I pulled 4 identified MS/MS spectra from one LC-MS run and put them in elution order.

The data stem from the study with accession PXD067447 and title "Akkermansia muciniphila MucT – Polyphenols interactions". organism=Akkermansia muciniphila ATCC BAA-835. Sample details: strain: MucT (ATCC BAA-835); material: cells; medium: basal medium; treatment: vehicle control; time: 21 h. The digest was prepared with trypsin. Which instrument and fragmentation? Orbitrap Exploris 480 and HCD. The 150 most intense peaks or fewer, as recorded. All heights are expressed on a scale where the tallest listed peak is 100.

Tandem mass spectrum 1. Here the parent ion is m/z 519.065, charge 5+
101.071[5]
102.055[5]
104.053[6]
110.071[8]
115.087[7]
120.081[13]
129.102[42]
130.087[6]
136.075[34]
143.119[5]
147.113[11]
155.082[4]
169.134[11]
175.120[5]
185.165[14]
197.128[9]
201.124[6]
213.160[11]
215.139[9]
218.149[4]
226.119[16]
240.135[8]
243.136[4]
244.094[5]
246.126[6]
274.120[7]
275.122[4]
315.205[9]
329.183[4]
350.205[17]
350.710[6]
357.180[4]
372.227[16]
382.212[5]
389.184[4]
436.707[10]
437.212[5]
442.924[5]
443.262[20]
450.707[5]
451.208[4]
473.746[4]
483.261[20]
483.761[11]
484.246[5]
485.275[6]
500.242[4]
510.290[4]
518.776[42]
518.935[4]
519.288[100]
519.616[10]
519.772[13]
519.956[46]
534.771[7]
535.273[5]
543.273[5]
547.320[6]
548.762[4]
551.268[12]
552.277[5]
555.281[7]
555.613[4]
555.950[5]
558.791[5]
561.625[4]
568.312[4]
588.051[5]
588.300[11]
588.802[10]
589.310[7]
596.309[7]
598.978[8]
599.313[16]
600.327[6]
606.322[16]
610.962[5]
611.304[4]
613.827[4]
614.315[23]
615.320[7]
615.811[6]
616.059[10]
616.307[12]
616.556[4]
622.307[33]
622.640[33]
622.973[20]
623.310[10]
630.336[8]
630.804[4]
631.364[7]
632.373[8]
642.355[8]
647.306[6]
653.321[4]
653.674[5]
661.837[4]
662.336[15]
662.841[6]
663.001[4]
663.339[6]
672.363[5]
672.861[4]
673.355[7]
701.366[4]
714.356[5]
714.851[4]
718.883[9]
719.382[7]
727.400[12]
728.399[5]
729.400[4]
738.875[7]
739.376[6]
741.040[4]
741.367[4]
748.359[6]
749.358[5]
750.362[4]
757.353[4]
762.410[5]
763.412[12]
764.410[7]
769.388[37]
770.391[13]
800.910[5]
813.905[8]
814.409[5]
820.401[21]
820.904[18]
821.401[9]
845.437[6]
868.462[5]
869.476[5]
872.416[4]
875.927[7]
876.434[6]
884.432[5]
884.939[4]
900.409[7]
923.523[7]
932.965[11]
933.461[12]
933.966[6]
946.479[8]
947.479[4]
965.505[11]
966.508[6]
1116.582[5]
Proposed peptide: LEKGEGLPQYMKDHPVYYAGPAK
Confidence in the match: very strong
Alternative assignments: -
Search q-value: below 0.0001
Observed mass: 2590.289 Da
Fragment ions: 147.113 y1 +K, 218.149 y2 +A, 315.205 y3 +P, 372.227 y4 +G, 443.262 y5 +A, 606.322 y6 +Y, 769.388 y7 +Y, 868.462 y8 +V, 965.505 y9 +P, 483.261 y9 2+, 673.355 y12 2+ +KDH, 738.875 y13 2+ +M, 820.401 y14 2+ +Y, 884.432 y15 2+ +Q, 932.965 y16 2+ +P, 622.307 y16 3+, 741.040 y20 3+, 243.136 b2 +LE, 614.315 b6, 727.400 b7 +L, 813.905 b14 2+, 129.102 y1-H2O, 130.087 y1-NH3, 201.124 y2-NH3, 543.273 y10-NH3 2+, 875.927 y15-NH3 2+, 596.309 b6-H2O, 215.139 a2, 155.082 int(GP), 169.134 int(PV-CO), 197.128 int(PV), 226.119 int(PQ), 244.094 int(GEG), 357.180 int(GEGL), 389.184 int(PQY), 551.268 int(QYMK), 101.071 Imm-Q, 102.055 Imm-E, 104.053 Imm-M, 110.071 Imm-H, 136.075 Imm-Y, 483.761 y9 2+ 13C, 615.320 b6 13C, 622.640 y16 3+ 13C, 622.973 y16 3+ 13C2, 623.310 y16 3+ 13C3, 728.399 b7 13C, 729.400 b7 13C2, 739.376 y13 2+ 13C, 770.391 y7 13C, 814.409 b14 2+ 13C, 820.904 y14 2+ 13C, 821.401 y14 2+ 13C2, 876.434 y15-NH3 2+ 13C, 884.939 y15 2+ 13C, 933.461 y16 2+ 13C, 933.966 y16 2+ 13C2, 966.508 y9 13C

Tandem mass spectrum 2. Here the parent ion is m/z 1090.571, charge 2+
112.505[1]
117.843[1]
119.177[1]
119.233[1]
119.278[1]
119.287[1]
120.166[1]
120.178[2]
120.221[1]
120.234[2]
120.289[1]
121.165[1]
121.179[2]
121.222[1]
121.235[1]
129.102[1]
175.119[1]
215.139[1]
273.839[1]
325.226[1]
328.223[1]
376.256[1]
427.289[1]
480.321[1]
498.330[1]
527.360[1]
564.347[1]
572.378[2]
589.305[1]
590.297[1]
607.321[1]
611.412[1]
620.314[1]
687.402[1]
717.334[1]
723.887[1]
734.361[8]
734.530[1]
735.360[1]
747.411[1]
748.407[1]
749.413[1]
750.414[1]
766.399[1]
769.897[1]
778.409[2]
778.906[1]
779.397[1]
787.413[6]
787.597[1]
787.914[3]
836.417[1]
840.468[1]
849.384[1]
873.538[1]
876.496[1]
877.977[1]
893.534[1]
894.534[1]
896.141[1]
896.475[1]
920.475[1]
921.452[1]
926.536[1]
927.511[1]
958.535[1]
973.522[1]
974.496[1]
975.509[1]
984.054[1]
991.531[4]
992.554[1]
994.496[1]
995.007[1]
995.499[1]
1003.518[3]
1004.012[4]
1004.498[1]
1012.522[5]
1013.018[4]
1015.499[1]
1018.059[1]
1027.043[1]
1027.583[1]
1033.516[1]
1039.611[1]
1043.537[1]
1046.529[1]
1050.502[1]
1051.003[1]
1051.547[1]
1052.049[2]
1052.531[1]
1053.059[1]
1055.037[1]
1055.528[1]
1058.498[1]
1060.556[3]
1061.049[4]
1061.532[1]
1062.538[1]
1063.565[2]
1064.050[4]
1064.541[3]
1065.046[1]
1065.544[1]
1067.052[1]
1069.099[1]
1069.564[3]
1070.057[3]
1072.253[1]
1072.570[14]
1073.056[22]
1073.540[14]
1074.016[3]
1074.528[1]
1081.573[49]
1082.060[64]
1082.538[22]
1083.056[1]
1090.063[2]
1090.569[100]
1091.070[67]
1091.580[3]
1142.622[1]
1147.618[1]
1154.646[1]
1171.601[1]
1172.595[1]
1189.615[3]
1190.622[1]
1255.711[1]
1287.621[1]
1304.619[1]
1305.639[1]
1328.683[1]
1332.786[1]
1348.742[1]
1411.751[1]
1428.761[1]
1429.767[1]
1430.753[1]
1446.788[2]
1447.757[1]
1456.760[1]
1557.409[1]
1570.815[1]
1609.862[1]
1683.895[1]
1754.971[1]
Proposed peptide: QHLLDLRDRALDNMSGVAR
Confidence in the match: strong
Alternative assignments: -
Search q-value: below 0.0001
Observed mass: 2179.127 Da
Fragment ions: 175.119 y1 +R, 620.314 y6, 734.361 y7 +N, 849.384 y8 +D, 1033.516 y10 +AL, 1189.615 y11 +R, 1304.619 y12 +D, 787.413 y14 2+ +LR, 607.321 b5, 876.496 b7 +LR, 991.531 b8 +D, 1147.618 b9 +R, 1446.788 b12 +ALD, 723.887 b12 2+, 1003.518 b18 2+, 717.334 y7-NH3, 1015.499 y10-H2O, 1171.601 y11-H2O, 1172.595 y11-NH3, 1287.621 y12-NH3, 778.409 y14-H2O 2+, 836.417 y15-NH3 2+, 589.305 b5-H2O, 590.297 b5-NH3, 973.522 b8-H2O, 974.496 b8-NH3, 1428.761 b12-H2O, 994.496 b18-H2O 2+, 1081.573 precursor-H2O 2+, 1082.060 precursor-NH3 2+, 1090.569 precursor 2+, 735.360 y7 13C, 778.906 y14-H2O 2+ 13C, 787.914 y14 2+ 13C, 1004.012 b18 2+ 13C, 1091.070 precursor 2+ 13C, 1091.580 precursor 2+ 13C2, 1190.622 y11 13C, 1429.767 b12-H2O 13C

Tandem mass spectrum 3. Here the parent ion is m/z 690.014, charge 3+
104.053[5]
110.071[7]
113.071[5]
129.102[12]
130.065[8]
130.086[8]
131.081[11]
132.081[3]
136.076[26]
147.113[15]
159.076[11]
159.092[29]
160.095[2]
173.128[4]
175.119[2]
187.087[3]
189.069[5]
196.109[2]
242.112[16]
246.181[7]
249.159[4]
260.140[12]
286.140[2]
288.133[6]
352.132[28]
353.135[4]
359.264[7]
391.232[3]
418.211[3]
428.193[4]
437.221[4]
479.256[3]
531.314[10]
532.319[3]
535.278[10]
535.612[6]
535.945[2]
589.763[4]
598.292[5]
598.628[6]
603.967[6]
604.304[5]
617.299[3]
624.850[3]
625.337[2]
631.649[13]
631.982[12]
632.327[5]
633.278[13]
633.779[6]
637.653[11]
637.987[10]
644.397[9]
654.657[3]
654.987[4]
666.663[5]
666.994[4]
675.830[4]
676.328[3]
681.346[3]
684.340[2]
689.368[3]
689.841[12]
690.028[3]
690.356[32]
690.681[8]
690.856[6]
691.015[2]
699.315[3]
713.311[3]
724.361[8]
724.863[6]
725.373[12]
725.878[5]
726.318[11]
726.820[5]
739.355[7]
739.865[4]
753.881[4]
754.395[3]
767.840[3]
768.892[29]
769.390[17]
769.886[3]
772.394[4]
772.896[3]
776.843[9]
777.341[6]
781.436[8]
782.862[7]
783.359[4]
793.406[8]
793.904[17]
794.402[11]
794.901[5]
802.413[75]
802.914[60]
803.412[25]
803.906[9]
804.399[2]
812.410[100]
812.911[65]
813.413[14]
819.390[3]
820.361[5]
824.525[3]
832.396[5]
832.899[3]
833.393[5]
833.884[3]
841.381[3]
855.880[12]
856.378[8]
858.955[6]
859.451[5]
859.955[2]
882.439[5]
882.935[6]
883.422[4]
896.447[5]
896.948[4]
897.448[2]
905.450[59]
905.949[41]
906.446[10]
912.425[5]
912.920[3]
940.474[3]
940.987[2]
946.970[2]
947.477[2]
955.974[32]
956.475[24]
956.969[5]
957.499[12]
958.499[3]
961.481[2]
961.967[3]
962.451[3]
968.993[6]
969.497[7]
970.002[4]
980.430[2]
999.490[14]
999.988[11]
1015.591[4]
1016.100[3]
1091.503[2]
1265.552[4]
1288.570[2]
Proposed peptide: MGYIPEEGEELRIGRYR
Confidence in the match: strong
Alternative assignments: -
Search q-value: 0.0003
Observed mass: 2067.020 Da
Fragment ions: 175.119 y1 +R, 624.850 y10 2+, 753.881 y12 2+ +EE, 802.413 y13 2+ +P, 858.955 y14 2+ +I, 940.474 y15 2+ +Y, 968.993 y16 2+ +G, 189.069 b2 +MG, 352.132 b3 +Y, 820.361 b7, 793.406 y13-H2O 2+, 793.904 y13-NH3 2+, 684.340 precursor-NH3 3+, 104.053 Imm-M, 136.076 Imm-Y, 353.135 b3 13C, 794.402 y13-NH3 2+ 13C, 794.901 y13-NH3 2+ 13C2, 802.914 y13 2+ 13C, 803.412 y13 2+ 13C2, 859.451 y14 2+ 13C, 859.955 y14 2+ 13C2, 969.497 y16 2+ 13C, 970.002 y16 2+ 13C2

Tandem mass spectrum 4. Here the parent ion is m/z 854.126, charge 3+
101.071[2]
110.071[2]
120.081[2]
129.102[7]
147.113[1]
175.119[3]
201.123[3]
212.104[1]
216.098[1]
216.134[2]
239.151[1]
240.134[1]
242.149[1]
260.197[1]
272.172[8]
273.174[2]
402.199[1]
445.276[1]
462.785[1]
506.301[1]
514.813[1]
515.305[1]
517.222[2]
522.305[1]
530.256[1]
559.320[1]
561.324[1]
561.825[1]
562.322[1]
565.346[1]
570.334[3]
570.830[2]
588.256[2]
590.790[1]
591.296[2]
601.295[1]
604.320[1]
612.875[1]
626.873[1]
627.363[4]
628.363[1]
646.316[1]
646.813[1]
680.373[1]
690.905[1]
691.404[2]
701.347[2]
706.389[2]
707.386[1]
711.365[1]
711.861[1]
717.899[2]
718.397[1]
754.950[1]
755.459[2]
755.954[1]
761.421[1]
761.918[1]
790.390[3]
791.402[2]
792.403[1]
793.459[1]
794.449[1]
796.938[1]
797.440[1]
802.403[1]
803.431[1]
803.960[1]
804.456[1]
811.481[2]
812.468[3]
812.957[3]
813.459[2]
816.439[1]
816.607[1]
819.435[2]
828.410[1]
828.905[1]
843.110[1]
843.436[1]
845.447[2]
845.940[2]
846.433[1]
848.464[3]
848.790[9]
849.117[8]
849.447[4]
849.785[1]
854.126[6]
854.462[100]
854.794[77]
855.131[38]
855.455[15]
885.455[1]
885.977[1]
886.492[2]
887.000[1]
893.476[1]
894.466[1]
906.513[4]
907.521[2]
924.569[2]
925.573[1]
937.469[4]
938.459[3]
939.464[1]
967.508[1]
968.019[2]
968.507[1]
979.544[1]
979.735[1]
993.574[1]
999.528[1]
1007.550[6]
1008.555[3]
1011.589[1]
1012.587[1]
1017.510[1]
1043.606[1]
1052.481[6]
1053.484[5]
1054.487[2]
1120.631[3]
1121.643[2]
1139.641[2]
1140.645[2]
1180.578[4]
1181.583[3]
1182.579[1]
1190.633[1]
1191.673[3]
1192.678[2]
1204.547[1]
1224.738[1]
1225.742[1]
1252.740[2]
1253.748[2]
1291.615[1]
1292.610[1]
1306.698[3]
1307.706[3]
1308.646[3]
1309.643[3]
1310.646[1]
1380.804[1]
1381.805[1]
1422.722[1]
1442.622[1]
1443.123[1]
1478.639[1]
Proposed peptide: KRNLDLALSQIQKDFGENAIMR
Confidence in the match: very strong
Alternative assignments: -
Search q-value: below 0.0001
Observed mass: 2559.356 Da
Fragment ions: 175.119 y1 +R, 604.320 y5, 790.390 y7 +GE, 937.469 y8 +F, 1052.481 y9 +D, 1180.578 y10 +K, 590.790 y10 2+, 1308.646 y11 +Q, 711.365 y12 2+ +I, 967.508 y17 2+, 627.363 b5, 811.481 b7 +LA, 924.569 b8 +L, 462.785 b8 2+, 1011.589 b9 +S, 506.301 b9 2+, 1139.641 b10 +Q, 570.334 b10 2+, 1252.740 b11 +I, 626.873 b11 2+, 1380.804 b12 +Q, 690.905 b12 2+, 754.950 b13 2+ +K, 812.468 b14 2+ +D, 1291.615 y11-NH3, 646.316 y11-NH3 2+, 793.459 b7-H2O, 794.449 b7-NH3, 993.574 b9-H2O, 561.324 b10-H2O 2+, 561.825 b10-NH3 2+, 803.960 b14-NH3 2+, 1224.738 a11, 848.464 precursor-NH3 3+, 854.126 precursor 3+, 101.071 Imm-Q, 120.081 Imm-F, 562.322 b10-NH3 2+ 13C, 570.830 b10 2+ 13C, 591.296 y10 2+ 13C, 628.363 b5 13C, 646.813 y11-NH3 2+ 13C, 691.404 b12 2+ 13C, 711.861 y12 2+ 13C, 755.459 b13 2+ 13C, 755.954 b13 2+ 13C2, 804.456 b14-NH3 2+ 13C, 925.573 b8 13C, 1012.587 b9 13C, 1053.484 y9 13C, 1054.487 y9 13C2, 1140.645 b10 13C, 1181.583 y10 13C, 1182.579 y10 13C2, 1225.742 a11 13C, 1253.748 b11 13C, 1292.610 y11-NH3 13C, 1309.643 y11 13C, 1310.646 y11 13C2, 1381.805 b12 13C
Likely also present: DASKDALTSIFNGQIK, 2+, precursor 854.45. Ions: 147.113 y1, 260.197 y2, 402.199 b4, 445.276 y4, 517.222 b5, 559.320 y5, 701.347 b7, 706.389 y6, 1007.550 y9, 1120.631 y10, 1191.673 y11, 1306.698 y12